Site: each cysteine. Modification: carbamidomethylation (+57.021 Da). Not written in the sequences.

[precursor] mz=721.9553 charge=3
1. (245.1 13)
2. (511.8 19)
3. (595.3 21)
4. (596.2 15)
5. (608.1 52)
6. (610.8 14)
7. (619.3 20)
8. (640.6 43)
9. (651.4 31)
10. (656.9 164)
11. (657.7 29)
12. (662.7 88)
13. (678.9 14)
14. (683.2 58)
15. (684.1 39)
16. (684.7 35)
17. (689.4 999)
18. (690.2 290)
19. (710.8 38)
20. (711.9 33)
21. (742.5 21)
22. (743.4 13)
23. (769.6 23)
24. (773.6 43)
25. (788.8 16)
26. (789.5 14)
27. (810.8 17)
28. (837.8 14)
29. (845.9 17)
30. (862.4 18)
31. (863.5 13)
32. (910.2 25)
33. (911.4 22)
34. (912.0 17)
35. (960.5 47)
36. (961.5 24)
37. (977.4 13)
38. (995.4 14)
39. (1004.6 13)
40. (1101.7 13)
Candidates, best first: {"IMGFHRPGS[+79.9663]GS[+79.9663]EEENQTK": "99%"}
Modified residues: phosphorylation on S9 and phosphorylation on S11 | Precursor mass error: -2.4 ppm | Matched intensity: 52% | Protein's organism: Mus musculus | Observed mass: 2162.844 Da | Residues the ladder does not order: I1-R6, P7-E13, E14-K18
Ion assignments:
1. (245.1 13) [unknown]
2. (511.8 19) [unknown]
3. (595.3 21) [b11-H3PO4^2+]
4. (596.2 15) [unknown]
5. (608.1 52) [y16-H3PO4^3+]
6. (610.8 14) [unknown]
7. (619.3 20) [unknown]
8. (640.6 43) [unknown]
9. (651.4 31) [unknown]
10. (656.9 164) [unknown]
11. (657.7 29) [unknown]
12. (662.7 88) [y12-H3PO4^2+]
13. (678.9 14) [unknown]
14. (683.2 58) [unknown]
15. (684.1 39) [unknown]
16. (684.7 35) [unknown]
17. (689.4 999) [prec-H3PO4^3+]
18. (690.2 290) [unknown]
19. (710.8 38) [unknown]
20. (711.9 33) [unknown]
21. (742.5 21) [b6]
22. (743.4 13) [b6 13C]
23. (769.6 23) [unknown]
24. (773.6 43) [b13^2+]
25. (788.8 16) [unknown]
26. (789.5 14) [unknown]
27. (810.8 17) [unknown]
28. (837.8 14) [unknown]
29. (845.9 17) [unknown]
30. (862.4 18) [unknown]
31. (863.5 13) [unknown]
32. (910.2 25) [b16-H3PO4^2+]
33. (911.4 22) [unknown]
34. (912.0 17) [unknown]
35. (960.5 47) [unknown]
36. (961.5 24) [unknown]
37. (977.4 13) [unknown]
38. (995.4 14) [unknown]
39. (1004.6 13) [unknown]
40. (1101.7 13) [unknown]

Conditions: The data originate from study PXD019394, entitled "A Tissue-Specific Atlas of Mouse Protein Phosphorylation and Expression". This one is from Mus musculus. enzyme=trypsin. Instrument: LTQ Orbitrap; fragmentation: CID. Fragment tolerance: 0.5 m/z.